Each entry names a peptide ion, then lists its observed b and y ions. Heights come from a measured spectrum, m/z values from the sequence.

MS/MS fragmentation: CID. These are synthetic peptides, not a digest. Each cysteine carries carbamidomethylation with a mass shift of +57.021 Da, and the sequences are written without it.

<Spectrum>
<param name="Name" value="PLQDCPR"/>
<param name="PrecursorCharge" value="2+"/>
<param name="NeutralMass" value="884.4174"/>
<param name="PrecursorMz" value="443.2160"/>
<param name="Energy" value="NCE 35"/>
<mz_values>175.12 211.14 272.17 274.12 338.15 339.20 394.69 432.20 454.23 547.23 614.26 675.29 711.31 788.37</mz_values>
<intensity_values>22 250 87 2 45 155 59 363 197 341 28 999 6 135</intensity_values>
<assignment>"y1" "b2" "y2" "y4 2+" "y5 2+" "b3" "y6 2+" "y3" "b4" "y4" "b5" "y5" "b6" "y6"</assignment>
</Spectrum>

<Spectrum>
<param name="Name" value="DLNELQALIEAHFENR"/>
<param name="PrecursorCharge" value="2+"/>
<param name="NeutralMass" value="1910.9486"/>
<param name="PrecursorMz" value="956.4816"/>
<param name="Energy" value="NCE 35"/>
<mz_values>289.16 343.16 418.20 472.20 508.25 564.79 565.27 585.29 600.31 664.34 674.35 702.33 713.35 720.88 773.37 784.38 785.40 812.40 842.43 869.43 897.47 898.97 902.41 1010.55 1015.50 1128.58 1139.59 1199.62 1210.63 1327.68 1347.69 1440.76 1494.76 1569.80 1623.80 1683.84 1737.84</mz_values>
<intensity_values>56 19 66 107 9 8 267 79 15 29 1 506 52 127 612 196 108 3 142 17 205 225 999 137 877 646 77 696 77 448 152 113 82 18 93 6 29</intensity_values>
<assignment>"y2" "b3" "y3" "b4" "y8 2+" "y9 2+" "y4" "b5" "y10 2+" "y11 2+" "b12 2+" "y5" "b6" "y12 2+" "y6" "b7" "y13 2+" "b14 2+" "y14 2+" "b15 2+" "b8" "y15 2+" "y7" "b9" "y8" "y9" "b10" "y10" "b11" "y11" "b12" "y12" "b13" "y13" "b14" "y14" "b15"</assignment>
</Spectrum>

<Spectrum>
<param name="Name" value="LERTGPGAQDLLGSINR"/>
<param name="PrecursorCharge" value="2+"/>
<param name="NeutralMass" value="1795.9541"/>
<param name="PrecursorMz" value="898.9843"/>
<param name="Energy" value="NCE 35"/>
<mz_values>289.16 399.24 402.25 444.25 489.28 500.28 508.28 513.25 546.30 557.30 569.80 572.31 620.84 626.34 649.35 654.36 659.38 698.36 711.38 772.47 777.92 782.42 842.44 887.49 910.47 1015.55 1025.50 1086.59 1138.59 1143.61 1240.66 1251.67 1297.69 1308.69 1395.72 1398.73 1508.81 1622.85</mz_values>
<intensity_values>10 34 11 5 27 21 6 14 86 38 2 5 16 9 9 13 56 6 22 999 596 38 24 60 38 54 876 31 56 29 110 110 105 43 42 120 24 98</intensity_values>
<assignment>"y2" "b3" "y3" "y8 2+" "y4" "b4" "y9 2+" "b10 2+" "y5" "b5" "b11 2+" "y11 2+" "y12 2+" "b12 2+" "y13 2+" "b6" "y6" "b14 2+" "b7" "y7" "y15 2+" "b8" "y16 2+" "y8" "b9" "y9" "b10" "y10" "b11" "y11" "y12" "b12" "y13" "b13" "b14" "y14" "b15" "b16"</assignment>
</Spectrum>

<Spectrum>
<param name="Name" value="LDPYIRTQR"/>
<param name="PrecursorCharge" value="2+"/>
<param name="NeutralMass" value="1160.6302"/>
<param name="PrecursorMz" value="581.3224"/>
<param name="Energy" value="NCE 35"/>
<mz_values>175.12 229.12 280.67 303.18 326.17 337.21 404.23 418.74 430.24 467.27 489.23 494.27 524.78 560.33 602.32 673.41 758.42 836.47 859.47 933.53 987.53</mz_values>
<intensity_values>2 1 1 1 1 1 4 1 1 999 1 1 3 7 1 1 2 1 1 1 5</intensity_values>
<assignment>"y1" "b2" "y4 2+" "y2" "b3" "y5 2+" "y3" "y6 2+" "b7 2+" "y7 2+" "b4" "b8 2+" "y8 2+" "y4" "b5" "y5" "b6" "y6" "b7" "y7" "b8"</assignment>
</Spectrum>

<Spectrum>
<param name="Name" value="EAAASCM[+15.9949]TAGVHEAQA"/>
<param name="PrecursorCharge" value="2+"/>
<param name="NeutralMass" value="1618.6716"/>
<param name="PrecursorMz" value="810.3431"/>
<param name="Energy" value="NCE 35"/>
<mz_values>272.12 289.15 343.16 418.19 430.19 515.73 555.25 590.22 595.75 601.75 639.27 654.32 666.27 674.78 701.79 710.30 711.34 737.26 745.82 765.82 782.38 838.31 883.43 909.34 966.37 1030.46 1065.43 1190.49 1202.49 1277.52 1331.54 1348.56 1402.57 1419.60</mz_values>
<intensity_values>12 14 33 18 23 19 644 52 22 10 220 83 130 363 200 381 799 106 40 999 311 42 266 164 35 195 346 264 130 374 49 83 276 11</intensity_values>
<assignment>"b3" "y3" "b4" "y4" "b5" "y10 2+" "y5" "b6" "y11 2+" "b12 2+" "y12 2+" "y6" "b13 2+" "y13 2+" "b14 2+" "y14 2+" "y7" "b7" "y15 2+" "b15 2+" "y8" "b8" "y9" "b9" "b10" "y10" "b11" "y11" "b12" "y12" "b13" "y13" "b14" "y14"</assignment>
</Spectrum>

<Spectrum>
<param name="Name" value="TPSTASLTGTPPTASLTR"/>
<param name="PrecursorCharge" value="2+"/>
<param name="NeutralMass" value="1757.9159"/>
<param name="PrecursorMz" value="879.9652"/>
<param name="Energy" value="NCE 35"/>
<mz_values>276.17 286.14 387.19 389.25 458.22 472.26 476.28 500.77 545.26 547.32 551.30 648.37 651.36 658.34 686.88 737.40 745.42 759.39 780.92 816.41 829.44 842.47 917.46 943.52 1000.54 1014.51 1101.59 1111.56 1212.61 1214.67 1283.65 1301.71 1370.68 1372.74 1473.79 1483.76 1560.82 1584.81</mz_values>
<intensity_values>4 7 15 6 31 1 34 2 12 23 6 6 1 56 2 7 37 53 43 35 84 999 142 164 390 6 496 3 9 119 42 230 5 116 14 10 27 10</intensity_values>
<assignment>"y2" "b3" "b4" "y3" "b5" "y9 2+" "y4" "y10 2+" "b6" "y5" "y11 2+" "y6" "y13 2+" "b7" "y14 2+" "y15 2+" "y7" "b8" "y16 2+" "b9" "y17 2+" "y8" "b10" "y9" "y10" "b11" "y11" "b12" "b13" "y12" "b14" "y13" "b15" "y14" "y15" "b16" "y16" "b17"</assignment>
</Spectrum>

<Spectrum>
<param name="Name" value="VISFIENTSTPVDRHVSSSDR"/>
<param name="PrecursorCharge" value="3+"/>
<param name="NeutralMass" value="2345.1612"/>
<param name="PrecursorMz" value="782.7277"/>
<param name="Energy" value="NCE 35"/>
<mz_values>276.12 290.15 300.19 377.18 394.19 447.26 464.21 472.24 529.75 551.24 560.34 579.29 627.81 650.31 678.34 689.39 721.85 772.38 787.37 803.43 829.40 848.94 893.92 898.47 904.48 941.99 943.47 950.46 985.50 991.51 1024.00 1058.50 1067.51 1092.56 1124.05 1157.57 1189.61 1254.62 1403.71 1559.81</mz_values>
<intensity_values>1 6 21 4 8 42 1 38 12 37 28 7 109 54 63 40 130 53 21 2 161 31 385 39 10 34 23 249 18 6 150 91 999 9 8 6 7 195 6 2</intensity_values>
<assignment>"y5 2+" "y2" "b3" "y3" "y7 2+" "b4" "y4" "y8 2+" "y9 2+" "y5" "b5" "y10 2+" "y11 2+" "y6" "y12 2+" "b6" "y13 2+" "y14 2+" "y7" "b7" "y15 2+" "b15 2+" "y16 2+" "b16 2+" "b8" "b17 2+" "y8" "y17 2+" "b18 2+" "b9" "y18 2+" "y9" "y19 2+" "b10" "y20 2+" "y10" "b11" "y11" "b13" "b14"</assignment>
</Spectrum>